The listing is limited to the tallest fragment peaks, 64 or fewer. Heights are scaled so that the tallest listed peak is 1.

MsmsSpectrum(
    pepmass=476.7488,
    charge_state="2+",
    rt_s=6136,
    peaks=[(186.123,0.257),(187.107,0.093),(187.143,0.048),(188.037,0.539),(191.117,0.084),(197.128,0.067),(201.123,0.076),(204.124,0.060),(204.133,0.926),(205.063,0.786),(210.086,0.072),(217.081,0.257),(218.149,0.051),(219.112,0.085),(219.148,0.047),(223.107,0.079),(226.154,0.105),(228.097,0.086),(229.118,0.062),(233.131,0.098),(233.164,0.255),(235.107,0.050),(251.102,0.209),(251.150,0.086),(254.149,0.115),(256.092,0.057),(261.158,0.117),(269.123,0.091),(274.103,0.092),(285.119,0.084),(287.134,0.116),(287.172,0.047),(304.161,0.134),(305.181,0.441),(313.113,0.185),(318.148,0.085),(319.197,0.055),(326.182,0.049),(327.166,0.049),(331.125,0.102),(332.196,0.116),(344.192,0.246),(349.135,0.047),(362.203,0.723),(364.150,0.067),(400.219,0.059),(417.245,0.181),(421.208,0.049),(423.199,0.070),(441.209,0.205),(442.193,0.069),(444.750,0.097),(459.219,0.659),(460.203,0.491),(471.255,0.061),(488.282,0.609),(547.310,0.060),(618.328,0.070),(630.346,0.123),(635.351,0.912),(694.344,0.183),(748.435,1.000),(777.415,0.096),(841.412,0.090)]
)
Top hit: GM[Oxidation]LFAIER
Reliability: almost certain, 99%
Mods: oxidation on M2
Molecular formula: C42H69N11O12S
Calculated mass: 951.4848 Da
Mass error: -1.8 ppm
Share of listed intensity explained: 35%
Backbone bonds with an ion: 5 of 7
Source protein: ATP-dependent RNA helicase DeaD (deaD-1, Q8KET5)
Position in protein: 376-383
Protein's organism: Chlorobaculum tepidum
Fragment annotation: 205.06 (b2), 254.15 (b3-CH4SO), 287.13 (y2-NH3), 304.16 (y2), 318.15 (b3), 332.20 (internal LFA), 400.22 (y3-NH3), 417.25 (y3), 444.75 (precursor-CH4SO²⁺), 471.26 (y4-NH3), 488.28 (y4), 618.33 (y5-NH3), 635.35 (y5), 748.44 (y6)

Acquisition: Source species: Chlorobaculum tepidum TLS. Recorded for this sample: material: whole cell lysate; time: 20 hours post incubation. Digestion: trypsin. MS2 fragmentation method: HCD.